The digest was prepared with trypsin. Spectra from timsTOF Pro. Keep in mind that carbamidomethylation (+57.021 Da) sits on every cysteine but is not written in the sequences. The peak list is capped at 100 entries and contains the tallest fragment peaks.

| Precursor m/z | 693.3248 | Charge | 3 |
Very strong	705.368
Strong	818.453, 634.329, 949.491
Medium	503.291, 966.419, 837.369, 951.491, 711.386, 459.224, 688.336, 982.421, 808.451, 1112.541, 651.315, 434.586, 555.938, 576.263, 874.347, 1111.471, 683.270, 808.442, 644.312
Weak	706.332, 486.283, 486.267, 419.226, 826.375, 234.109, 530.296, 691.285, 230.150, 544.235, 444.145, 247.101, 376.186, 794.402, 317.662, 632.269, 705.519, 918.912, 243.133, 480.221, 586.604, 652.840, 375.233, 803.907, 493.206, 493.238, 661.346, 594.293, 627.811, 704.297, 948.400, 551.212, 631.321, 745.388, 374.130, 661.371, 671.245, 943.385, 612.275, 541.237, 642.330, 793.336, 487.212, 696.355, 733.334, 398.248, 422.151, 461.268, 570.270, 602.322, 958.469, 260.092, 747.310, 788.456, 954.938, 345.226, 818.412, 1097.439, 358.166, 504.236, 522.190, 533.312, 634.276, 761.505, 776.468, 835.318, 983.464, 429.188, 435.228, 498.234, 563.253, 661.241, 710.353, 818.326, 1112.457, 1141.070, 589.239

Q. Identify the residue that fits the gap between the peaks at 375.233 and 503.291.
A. A residue mass of 128.059, that of glutamine (Q), matches the observed gap of 128.058.

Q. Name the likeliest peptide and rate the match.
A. FQDFLGEEYMIAMQSLR
Assignment confidence: 99%

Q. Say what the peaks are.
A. 705.368 (y6), 818.453 (y7), 634.329 (y5), 949.491 (y8), 503.291 (y4), 966.419 (b8), 837.369 (b7), 688.336 (y6-NH3), 1112.541 (y9), 651.315 (b5), 1111.471 (b9-H2O), 486.267 (y4-NH3), 376.186 (int(DFL)), 375.233 (y3), 948.400 (b8-H2O), 374.130 (b3-NH3), 422.151 (int(EEY)), 634.276 (b5-NH3), 1112.457 (b9-NH3)

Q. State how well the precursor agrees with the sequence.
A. From the calculated m/z, 693.3289, an error of -5.9 ppm follows.

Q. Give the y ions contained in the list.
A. y3, y4, y5, y6, y7, y8 and y9.

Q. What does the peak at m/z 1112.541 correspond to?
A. The peak at m/z 1112.541 belongs to y9, i.e. the last 9 residues (YMIAMQSLR), charge 1+.